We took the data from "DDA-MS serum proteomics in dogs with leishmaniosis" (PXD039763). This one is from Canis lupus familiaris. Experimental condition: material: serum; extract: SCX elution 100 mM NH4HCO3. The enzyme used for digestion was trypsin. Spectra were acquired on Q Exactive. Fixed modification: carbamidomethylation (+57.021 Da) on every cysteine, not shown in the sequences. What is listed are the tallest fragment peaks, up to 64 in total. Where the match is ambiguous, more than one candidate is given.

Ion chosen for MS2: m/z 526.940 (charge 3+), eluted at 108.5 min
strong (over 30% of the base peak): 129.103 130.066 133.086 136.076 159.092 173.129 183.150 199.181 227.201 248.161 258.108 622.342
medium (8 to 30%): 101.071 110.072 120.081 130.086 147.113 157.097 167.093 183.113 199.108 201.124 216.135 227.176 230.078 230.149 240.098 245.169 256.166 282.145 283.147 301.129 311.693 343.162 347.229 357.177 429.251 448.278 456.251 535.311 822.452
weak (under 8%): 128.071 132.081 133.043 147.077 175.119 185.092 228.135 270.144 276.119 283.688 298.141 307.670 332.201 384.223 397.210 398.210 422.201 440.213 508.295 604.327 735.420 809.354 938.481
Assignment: LLDNWDSLSSTVTK - 0.99
Mods: none
Calculated mass: 1577.7937 Da
Explained intensity: 45%
Bonds covered: 10 of 13
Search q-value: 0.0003
Source protein: Apolipoprotein A-I (APOA1, P02648)
Order taken from the database: D3-N4, W5-D6
Fragment matches: y6+ 622.342; y1-H2O+ 129.103; a2+ 199.181; y2+ 248.161; imm W 159.092; int(SST-H2O) 258.108; y1+ 147.113; y5+ 535.311; b2+ 227.176; y3+ 347.229; y8+ 822.452; b4+ 456.251; y1-NH3+ 130.086; y4+ 448.278; int(LDN) 343.162; y2-H2O+ 230.149; y7+ 735.420; int(SST) 276.119; y6-H2O+ 604.327